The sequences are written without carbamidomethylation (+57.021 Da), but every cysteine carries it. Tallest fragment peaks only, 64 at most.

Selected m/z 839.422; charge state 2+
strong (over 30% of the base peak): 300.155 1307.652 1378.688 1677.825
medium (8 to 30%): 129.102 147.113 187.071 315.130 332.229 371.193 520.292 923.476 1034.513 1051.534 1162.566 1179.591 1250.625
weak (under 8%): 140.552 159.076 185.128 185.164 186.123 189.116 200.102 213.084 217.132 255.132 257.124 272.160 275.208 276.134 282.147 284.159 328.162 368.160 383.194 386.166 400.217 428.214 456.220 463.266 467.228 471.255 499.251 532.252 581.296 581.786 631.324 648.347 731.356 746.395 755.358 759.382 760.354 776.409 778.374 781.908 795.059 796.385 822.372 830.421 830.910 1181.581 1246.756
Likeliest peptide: DAIAGAQQFQQGMGKK
Assignment confidence: confident, 99%
Modifications: none
Formula: C71H116N22O23S
Calculated mass: 1676.8304 Da
Share of listed intensity explained: 92%
Bonds covered: 15 of 15
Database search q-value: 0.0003
Organism: Nematostella vectensis
Peak identities: 129.10: y(1)-H2O, 147.11: y(1), 159.08: a(2), 185.13: AI internal, 186.12: GK internal, 187.07: b(2), 200.10: AQ internal, 257.12: QQ internal, 272.16: a(3), 275.21: y(2), 276.13: QF internal, 282.15: b(3)-H2O, 300.16: b(3), 328.16: AQQ internal, 332.23: y(3), 371.19: b(4), 400.22: a(5), 428.21: b(5), 463.27: y(4), 471.26: a(6), 499.25: b(6), 520.29: y(5), 532.25: QQFQ internal, 581.79: y(10)-NH3++, 631.32: y(6)-NH3, 648.35: y(6), 746.40: y(14)++, 759.38: y(7)-NH3, 776.41: y(7), 781.91: y(15)++, 830.42: prec-H2O++, 830.91: prec-NH3++, 923.48: y(8), 1034.51: y(9)-NH3, 1051.53: y(9), 1162.57: y(10)-NH3, 1179.59: y(10), 1250.63: y(11), 1307.65: y(12), 1378.69: y(13), 1677.83: prec

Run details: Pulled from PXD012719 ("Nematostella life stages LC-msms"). The sample was sourced from Nematostella vectensis. Protein digestion was performed with trypsin. The peptides were measured on Q Exactive. These are deconvoluted peaks, so an ion of higher charge, the precursor included, can appear at its 1+ m/z.